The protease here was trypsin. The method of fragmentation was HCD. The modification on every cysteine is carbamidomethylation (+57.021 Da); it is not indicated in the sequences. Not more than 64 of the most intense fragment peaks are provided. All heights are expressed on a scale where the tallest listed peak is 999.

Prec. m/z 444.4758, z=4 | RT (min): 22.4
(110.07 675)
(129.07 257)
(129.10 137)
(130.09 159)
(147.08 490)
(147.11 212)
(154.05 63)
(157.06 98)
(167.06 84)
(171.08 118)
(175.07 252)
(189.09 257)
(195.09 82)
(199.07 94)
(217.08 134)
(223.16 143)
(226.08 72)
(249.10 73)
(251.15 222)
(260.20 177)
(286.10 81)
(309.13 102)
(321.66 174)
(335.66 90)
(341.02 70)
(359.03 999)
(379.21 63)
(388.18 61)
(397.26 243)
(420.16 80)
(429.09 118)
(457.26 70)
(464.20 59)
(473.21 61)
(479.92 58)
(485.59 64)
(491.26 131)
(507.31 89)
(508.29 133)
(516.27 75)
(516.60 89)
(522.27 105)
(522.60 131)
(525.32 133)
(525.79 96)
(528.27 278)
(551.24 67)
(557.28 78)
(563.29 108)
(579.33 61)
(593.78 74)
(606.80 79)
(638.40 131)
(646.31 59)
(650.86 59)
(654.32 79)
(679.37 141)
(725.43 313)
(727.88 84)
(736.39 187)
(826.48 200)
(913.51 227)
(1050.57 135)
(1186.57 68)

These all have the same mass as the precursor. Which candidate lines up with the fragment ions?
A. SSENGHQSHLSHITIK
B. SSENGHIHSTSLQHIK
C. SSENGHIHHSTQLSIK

Candidate B. The number of matched b and y ions is 8 for A, 17 for B and 12 for C.

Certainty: very high
Ion assignments: 110.07 [immonium H], 129.10 [y(1)-H2O], 130.09 [y(1)-NH3], 147.08 [a(2)], 147.11 [y(1)], 157.06 [b(2)-H2O], 171.08 [internal ST-H2O], 175.07 [b(2)], 189.09 [internal ST], 195.09 [internal GH], 199.07 [internal SE-H2O], 217.08 [internal SE], 223.16 [internal HI-CO], 251.15 [internal HI], 260.20 [y(2)], 286.10 [b(3)-H2O], 309.13 [internal NGH], 397.26 [y(3)], 457.26 [y(8)²⁺], 491.26 [y(13)³⁺], 507.31 [y(4)-H2O], 508.29 [y(4)-NH3], 525.32 [y(4)], 525.79 [y(9)²⁺], 563.29 [y(15)³⁺], 638.40 [y(5)], 650.86 [y(11)²⁺], 679.37 [y(12)²⁺], 725.43 [y(6)], 727.88 [y(13)-NH3²⁺], 736.39 [y(13)²⁺], 826.48 [y(7)], 913.51 [y(8)], 1050.57 [y(9)]